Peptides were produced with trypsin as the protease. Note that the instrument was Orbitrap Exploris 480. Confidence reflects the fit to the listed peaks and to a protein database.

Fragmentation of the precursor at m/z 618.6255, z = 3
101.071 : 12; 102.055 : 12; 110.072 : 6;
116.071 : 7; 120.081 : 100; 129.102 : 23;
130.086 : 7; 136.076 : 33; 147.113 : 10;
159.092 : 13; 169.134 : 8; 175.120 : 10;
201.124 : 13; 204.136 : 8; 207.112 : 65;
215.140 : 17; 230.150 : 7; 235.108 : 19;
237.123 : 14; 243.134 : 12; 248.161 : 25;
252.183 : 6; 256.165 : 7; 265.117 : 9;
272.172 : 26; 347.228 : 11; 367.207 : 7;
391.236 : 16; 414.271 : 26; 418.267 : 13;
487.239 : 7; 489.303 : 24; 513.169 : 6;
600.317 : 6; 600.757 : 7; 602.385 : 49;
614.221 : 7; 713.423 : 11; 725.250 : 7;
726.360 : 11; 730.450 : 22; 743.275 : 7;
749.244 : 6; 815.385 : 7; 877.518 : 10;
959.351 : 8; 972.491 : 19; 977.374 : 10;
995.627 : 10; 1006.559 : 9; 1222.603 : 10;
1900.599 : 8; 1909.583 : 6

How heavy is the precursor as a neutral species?
1852.855 Da, from (m/z − 1.00728) × 3.

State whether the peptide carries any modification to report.
Yes - oxidation on M5.

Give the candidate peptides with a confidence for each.
1) SFYSM[+15.9949]DTEFQLAAVTK (0.99)

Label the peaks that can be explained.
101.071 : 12 imm(Q); 102.055 : 12 imm(E); 110.072 : 6 unknown;
116.071 : 7 y2-NH3 2+; 120.081 : 100 imm(F); 129.102 : 23 y1-H2O;
130.086 : 7 y1-NH3; 136.076 : 33 imm(Y); 147.113 : 10 y1;
159.092 : 13 unknown; 169.134 : 8 unknown; 175.120 : 10 unknown;
201.124 : 13 y4-NH3 2+; 204.136 : 8 unknown; 207.112 : 65 a2;
215.140 : 17 unknown; 230.150 : 7 y2-H2O; 235.108 : 19 b2;
237.123 : 14 unknown; 243.134 : 12 unknown; 248.161 : 25 y2;
252.183 : 6 unknown; 256.165 : 7 int LAA; 265.117 : 9 unknown;
272.172 : 26 unknown; 347.228 : 11 y3; 367.207 : 7 unknown;
391.236 : 16 unknown; 414.271 : 26 unknown; 418.267 : 13 y4;
487.239 : 7 unknown; 489.303 : 24 y5; 513.169 : 6 int YSM[+15.9949]D;
600.317 : 6 unknown; 600.757 : 7 unknown; 602.385 : 49 y6;
614.221 : 7 b5-H2O; 713.423 : 11 y7-NH3; 725.250 : 7 unknown;
726.360 : 11 unknown; 730.450 : 22 y7; 743.275 : 7 unknown;
749.244 : 6 unknown; 815.385 : 7 unknown; 877.518 : 10 y8;
959.351 : 8 b8-H2O; 972.491 : 19 unknown; 977.374 : 10 unknown;
995.627 : 10 unknown; 1006.559 : 9 y9; 1222.603 : 10 unknown;
1900.599 : 8 unknown; 1909.583 : 6 unknown

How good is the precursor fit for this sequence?
The calculated m/z comes out at 618.6257, for an error of -0.3 ppm.

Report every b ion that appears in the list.
b2.

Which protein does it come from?
Protein MSS51, mitochondrial (MSS51, P32335), residues 169 to 184.